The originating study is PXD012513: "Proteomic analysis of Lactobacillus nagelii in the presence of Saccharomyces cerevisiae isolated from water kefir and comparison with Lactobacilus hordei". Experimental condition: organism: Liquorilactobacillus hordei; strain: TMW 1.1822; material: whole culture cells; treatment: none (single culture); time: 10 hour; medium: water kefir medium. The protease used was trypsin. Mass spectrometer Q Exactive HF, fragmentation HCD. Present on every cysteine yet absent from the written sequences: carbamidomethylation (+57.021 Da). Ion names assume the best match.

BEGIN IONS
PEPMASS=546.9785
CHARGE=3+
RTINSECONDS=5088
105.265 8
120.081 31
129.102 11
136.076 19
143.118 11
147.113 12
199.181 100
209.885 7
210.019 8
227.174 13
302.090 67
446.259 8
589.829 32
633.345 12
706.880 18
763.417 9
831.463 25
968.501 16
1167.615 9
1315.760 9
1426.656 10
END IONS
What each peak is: 120.081 imm F, 129.102 y1-H2O+, 147.113 y1+, 199.181 a2+, 227.174 b2+, 446.259 y4+, 589.829 y12++, 633.345 y13++, 706.880 y14++, 763.417 y15++, 831.463 y9+
Ranked matches:
1. LIFSPLHGTGAVLGEK [very strong, 99%]
Modified residues: none; Elemental formula: C76H123N19O21; Bond coverage: 7 of 15; Organism: Liquorilactobacillus hordei; Neutral mass: 1637.914 Da; Order not shown by the fragments: P5-H7, G8-V12, L13-E15